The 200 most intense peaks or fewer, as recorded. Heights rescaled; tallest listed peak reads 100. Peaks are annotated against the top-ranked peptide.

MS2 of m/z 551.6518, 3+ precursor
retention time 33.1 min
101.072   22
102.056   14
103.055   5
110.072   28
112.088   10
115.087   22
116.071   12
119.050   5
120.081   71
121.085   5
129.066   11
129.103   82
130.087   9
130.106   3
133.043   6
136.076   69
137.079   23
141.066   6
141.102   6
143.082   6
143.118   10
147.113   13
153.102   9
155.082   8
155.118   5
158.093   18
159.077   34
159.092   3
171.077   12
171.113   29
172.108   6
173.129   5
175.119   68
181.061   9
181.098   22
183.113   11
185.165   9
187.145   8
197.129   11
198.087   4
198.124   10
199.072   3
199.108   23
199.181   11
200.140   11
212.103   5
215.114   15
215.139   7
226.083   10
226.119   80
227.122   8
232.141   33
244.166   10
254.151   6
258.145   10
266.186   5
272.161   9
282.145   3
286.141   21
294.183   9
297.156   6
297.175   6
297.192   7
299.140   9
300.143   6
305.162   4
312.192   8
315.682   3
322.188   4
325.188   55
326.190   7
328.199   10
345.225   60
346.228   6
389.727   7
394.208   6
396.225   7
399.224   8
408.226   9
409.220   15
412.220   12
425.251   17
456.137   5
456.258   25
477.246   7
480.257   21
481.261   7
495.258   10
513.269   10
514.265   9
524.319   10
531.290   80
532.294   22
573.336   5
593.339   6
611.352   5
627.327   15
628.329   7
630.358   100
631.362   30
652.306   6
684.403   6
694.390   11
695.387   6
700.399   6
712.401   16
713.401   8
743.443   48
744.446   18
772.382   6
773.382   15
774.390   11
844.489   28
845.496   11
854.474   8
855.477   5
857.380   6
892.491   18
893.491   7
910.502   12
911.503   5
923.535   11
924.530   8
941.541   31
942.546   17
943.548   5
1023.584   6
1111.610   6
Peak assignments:
ion	m/z
y(1) +R	175.119
y(2) +G	232.141
y(3) +I	345.225
y(4) +E[+57.0215]	531.290
y(5) +V	630.358
y(5)++	315.682
y(6) +L	743.443
y(7) +T	844.489
y(8) +P	941.541
b(2) +KA	200.140
b(3) +P	297.192
b(4) +Q	425.251
b(5) +V	524.319
b(6) +S	611.352
b(7) +T	712.401
b(9) +PT	910.502
b(10) +L	1023.584
y(1)-NH3	158.093
y(2)-NH3	215.114
y(3)-NH3	328.199
y(4)-NH3	514.265
y(8)-H2O	923.535
y(10)-H2O	1111.610
b(2)-NH3	183.113
b(4)-NH3	408.226
b(5)-NH3++	254.151
b(6)-H2O	593.339
b(6)-H2O++	297.175
b(7)-H2O	694.390
b(8)-H2O++	396.225
b(9)-H2O	892.491
a(7)	684.403
int(STP)	286.141
int(PTL-H2O)	294.183
int(APQ)	297.156
int(PTL)	312.192
int(PQV)	325.188
int(LVE[+57.0215])	399.224
int(PQVS)	412.220
int(PQVST)	513.269
imm Q	101.072
imm R-NH3	112.088
int(PQV) isotope	326.190
y(3) isotope	346.228
y(4) isotope	532.294
y(5) isotope	631.362
b(7)-H2O isotope	695.387
b(7) isotope	713.401
y(6) isotope	744.446
y(7) isotope	845.496
b(9)-H2O isotope	893.491
b(9) isotope	911.503
y(8) isotope	942.546
y(8) 2nd isotope	943.548
Candidate peptides:
- KAPQVSTPTLVE[+57.0215]IGR 90%
Modified residues: carbamidomethylation on E12
Formula: C72H125N21O23
Calculated monoisotopic mass: 1651.9257 Da
Precursor mass error: +4.7 ppm
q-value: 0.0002
Protein: Albumin (ALB, P35747)
Protein's organism: Equus caballus

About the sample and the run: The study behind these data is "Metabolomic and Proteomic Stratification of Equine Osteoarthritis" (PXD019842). The sample analysed here came from Equus caballus. Protease: trypsin. Data acquired on Q Exactive.